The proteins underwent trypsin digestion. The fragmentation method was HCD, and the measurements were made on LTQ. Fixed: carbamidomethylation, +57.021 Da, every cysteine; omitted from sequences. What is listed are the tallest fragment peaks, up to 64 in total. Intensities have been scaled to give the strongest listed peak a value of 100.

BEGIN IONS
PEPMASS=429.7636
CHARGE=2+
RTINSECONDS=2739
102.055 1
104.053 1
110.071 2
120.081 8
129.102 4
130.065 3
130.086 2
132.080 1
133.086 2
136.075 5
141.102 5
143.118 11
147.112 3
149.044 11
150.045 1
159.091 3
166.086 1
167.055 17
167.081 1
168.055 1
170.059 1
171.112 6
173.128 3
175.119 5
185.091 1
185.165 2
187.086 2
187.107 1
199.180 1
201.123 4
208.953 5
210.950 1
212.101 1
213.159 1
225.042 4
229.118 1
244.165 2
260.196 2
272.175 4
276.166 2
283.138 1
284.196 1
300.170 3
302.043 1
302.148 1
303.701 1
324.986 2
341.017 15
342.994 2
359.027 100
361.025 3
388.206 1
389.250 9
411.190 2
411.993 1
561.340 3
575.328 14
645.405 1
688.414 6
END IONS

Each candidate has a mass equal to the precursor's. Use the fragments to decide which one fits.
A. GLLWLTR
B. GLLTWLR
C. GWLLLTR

A, GLLWLTR. In terms of matched b and y ions, the counts are 7 for A, 5 for B and 3 for C.

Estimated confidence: probable, 95%
Explained peaks: y1+ (175.119); y2+ (276.166); y3+ (389.250); y4+ (575.328); y5+ (688.414); b2+ (171.112); b3+ (284.196); a2+ (143.118); W immonium (159.091)